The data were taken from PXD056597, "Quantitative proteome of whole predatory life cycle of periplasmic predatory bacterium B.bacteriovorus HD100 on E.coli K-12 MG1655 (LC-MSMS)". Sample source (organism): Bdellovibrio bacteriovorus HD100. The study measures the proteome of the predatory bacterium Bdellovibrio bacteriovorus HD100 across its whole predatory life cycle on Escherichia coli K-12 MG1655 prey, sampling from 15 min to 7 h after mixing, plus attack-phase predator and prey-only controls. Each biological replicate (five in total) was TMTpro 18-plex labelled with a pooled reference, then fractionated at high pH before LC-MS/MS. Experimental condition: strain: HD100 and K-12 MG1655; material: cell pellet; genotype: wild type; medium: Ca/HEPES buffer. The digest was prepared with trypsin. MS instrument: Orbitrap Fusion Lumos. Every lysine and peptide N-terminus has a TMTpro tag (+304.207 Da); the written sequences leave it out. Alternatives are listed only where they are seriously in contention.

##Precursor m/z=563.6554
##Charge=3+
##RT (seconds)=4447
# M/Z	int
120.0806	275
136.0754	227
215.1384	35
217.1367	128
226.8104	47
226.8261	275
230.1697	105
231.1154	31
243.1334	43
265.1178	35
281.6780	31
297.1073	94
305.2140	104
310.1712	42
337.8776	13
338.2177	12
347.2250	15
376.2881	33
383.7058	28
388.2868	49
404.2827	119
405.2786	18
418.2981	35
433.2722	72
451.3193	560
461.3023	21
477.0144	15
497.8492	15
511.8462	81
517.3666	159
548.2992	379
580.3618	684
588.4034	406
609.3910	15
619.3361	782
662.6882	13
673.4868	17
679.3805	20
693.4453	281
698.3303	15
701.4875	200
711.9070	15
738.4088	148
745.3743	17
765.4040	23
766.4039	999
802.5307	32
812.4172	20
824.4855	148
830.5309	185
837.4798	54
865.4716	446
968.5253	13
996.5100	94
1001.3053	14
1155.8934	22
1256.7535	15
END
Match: QDAFVMIEK (very strong)
Monoisotopic mass: 1687.9464 Da
Backbone bonds with an ion: 8 of 8
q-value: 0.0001
From protein: Adventurous gliding motility protein U (Bd2374, Q6MKL4)
Protein positions: 751-759
Protein's organism: Bdellovibrio bacteriovorus
Residues whose order the peaks leave open: none
Annotated peaks:
120.08 imm(F)
215.14 int IE-CO
231.12 int VM
243.13 int IE
281.68 y2-H2O^2+
305.21 cleaved tag
338.22 y3-H2O^2+
347.23 y3^2+
405.28 a1
433.27 b1
451.32 y1
548.30 b2
580.36 y2
619.34 b3
693.45 y3
738.41 a4
766.40 b4
824.49 y4
837.48 a5
865.47 b5
996.51 b6